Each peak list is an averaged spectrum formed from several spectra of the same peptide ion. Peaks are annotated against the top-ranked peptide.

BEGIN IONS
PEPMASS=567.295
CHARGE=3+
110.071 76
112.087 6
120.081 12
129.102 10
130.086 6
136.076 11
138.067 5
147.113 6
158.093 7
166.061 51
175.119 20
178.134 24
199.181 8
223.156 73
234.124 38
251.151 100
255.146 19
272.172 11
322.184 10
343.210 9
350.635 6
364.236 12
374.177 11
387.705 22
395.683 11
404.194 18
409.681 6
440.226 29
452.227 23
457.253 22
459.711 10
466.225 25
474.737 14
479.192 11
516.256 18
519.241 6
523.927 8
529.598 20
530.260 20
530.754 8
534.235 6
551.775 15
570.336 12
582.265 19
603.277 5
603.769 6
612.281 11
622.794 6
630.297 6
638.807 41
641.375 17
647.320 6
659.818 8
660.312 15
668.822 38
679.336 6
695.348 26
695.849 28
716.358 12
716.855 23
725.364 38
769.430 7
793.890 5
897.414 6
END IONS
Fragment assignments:
ion	m/z
y1 +R	175.12
y2 +P	272.17
y3 +A	343.21
y4 +N	457.25
y5 +I	570.34
y6 +A	641.38
y7 +Q	769.43
y9^2 +ME(+37.96)	534.24
y11^2 +GV	612.28
y12^2 +L	668.82
y13^2 +I	725.36
y14^2 +H	793.89
y14^3	529.60
b2 +LH	251.15
b3 +I	364.24
b8^2	466.23
b9^2 +Q	530.26
b12^2 +AIN	679.34
y1-NH3	158.09
y2-NH3	255.15
y4-NH3	440.23
y8-H2O^2	459.71
y11-H2O^2	603.28
y11-NH3^2	603.77
y12-H2O^2	659.82
y12-NH3^2	660.31
y13-H2O^2	716.36
y13-NH3^2	716.86
a2	223.16
H immonium	110.07
R-NH3 immonium	112.09
b9^2 iso1	530.75
Best hit: LHILGVMEQAINAPR + a potassium ion in place of a proton (+37.956 Da) (site open)
Confidence: 0.99
Protein match: Polyribonucleotide nucleotidyltransferase (pnp, P05055) | Location: 531-545

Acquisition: Sample species: Escherichia coli. Fragmented by HCD.